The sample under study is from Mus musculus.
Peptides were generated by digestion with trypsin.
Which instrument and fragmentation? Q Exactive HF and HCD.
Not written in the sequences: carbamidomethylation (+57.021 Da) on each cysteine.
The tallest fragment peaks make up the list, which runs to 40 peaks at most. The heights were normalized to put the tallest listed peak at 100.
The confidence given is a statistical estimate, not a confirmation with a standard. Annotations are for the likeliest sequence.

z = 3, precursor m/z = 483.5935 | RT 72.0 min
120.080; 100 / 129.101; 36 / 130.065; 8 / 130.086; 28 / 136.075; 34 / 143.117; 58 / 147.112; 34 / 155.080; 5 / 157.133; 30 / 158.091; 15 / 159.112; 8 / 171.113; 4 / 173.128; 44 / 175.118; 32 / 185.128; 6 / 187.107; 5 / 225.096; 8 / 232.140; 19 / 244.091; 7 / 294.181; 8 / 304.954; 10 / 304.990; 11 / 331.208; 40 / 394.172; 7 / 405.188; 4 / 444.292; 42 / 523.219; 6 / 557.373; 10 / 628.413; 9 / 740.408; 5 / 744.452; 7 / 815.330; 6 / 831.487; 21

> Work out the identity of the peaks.
* 175.118 = y1
* 232.140 = y2
* 331.208 = y3
* 444.292 = y4
* 557.373 = y5
* 628.413 = y6
* 185.128 = b2
* 158.091 = y1-NH3
* 157.133 = a2
* 136.075 = imm(Y)

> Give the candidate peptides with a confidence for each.
1) ALYNETEALLVGR [very high]

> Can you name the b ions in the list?
b2.

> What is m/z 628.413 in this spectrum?
m/z 628.413 represents y6, namely the last 6 residues (ALLVGR), charge 1+.